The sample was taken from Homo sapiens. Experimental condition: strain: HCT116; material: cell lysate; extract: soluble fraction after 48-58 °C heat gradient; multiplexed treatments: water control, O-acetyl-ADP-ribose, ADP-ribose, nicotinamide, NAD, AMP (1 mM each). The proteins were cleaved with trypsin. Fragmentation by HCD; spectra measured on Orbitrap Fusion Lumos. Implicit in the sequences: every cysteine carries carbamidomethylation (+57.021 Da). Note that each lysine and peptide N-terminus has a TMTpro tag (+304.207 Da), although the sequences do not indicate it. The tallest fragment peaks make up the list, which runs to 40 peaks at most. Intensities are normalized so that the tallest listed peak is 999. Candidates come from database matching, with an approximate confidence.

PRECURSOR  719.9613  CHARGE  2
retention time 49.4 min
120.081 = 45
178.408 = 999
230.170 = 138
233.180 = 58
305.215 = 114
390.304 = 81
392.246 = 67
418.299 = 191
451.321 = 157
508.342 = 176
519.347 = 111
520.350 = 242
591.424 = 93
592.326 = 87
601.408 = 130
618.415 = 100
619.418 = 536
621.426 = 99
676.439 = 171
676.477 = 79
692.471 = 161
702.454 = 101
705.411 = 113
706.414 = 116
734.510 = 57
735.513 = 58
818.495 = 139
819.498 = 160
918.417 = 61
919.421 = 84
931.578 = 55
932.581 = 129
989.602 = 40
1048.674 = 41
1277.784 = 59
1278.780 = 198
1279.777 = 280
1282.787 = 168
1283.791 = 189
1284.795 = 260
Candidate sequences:
- SAELLLGK (0.99)
Molecular formula: C53[13C]14H117N11[15N]4O18
Precursor mass error: +2.0 ppm
Share of listed intensity explained: 17%
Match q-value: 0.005
Protein match: Lysine-specific demethylase 3B (KDM3B, Q7LBC6)
Protein positions: 852-859
Taxon: Homo sapiens
Neutral mass: 1437.908 Da
Residues whose order the peaks leave open: A2-E3
Marked peaks: y1 451.321; y2 508.342; y3 621.426; y4 734.510; b1 392.246; b3 592.326; b4 705.411; b5 818.495; b6 931.578; whole tag 305.215